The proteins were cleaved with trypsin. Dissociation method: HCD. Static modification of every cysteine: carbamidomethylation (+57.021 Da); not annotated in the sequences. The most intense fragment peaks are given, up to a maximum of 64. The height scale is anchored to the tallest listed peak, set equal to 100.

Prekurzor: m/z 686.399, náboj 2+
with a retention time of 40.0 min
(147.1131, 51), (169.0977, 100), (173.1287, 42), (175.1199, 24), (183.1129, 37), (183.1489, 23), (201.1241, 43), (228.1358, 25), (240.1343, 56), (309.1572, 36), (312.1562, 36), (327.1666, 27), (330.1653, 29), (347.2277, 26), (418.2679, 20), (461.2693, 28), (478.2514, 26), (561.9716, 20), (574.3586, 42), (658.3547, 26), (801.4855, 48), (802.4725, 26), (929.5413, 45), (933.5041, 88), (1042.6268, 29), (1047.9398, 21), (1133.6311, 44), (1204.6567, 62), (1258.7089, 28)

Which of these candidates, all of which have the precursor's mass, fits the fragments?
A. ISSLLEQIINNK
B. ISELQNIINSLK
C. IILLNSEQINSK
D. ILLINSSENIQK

B, peptide ISELQNIINSLK. Matched b and y ions by option: 3 for A, 10 for B, 3 for C and 2 for D.

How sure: firm, 99%
Fragment matches: 147.1131 [y1]; 173.1287 [a2]; 183.1129 [b2-H2O]; 201.1241 [b2]; 228.1358 [NI internal]; 312.1562 [b3-H2O]; 330.1653 [b3]; 347.2277 [y3]; 461.2693 [y4]; 574.3586 [y5]; 801.4855 [y7]; 929.5413 [y8]; 1042.6268 [y9]; 1258.7089 [y11]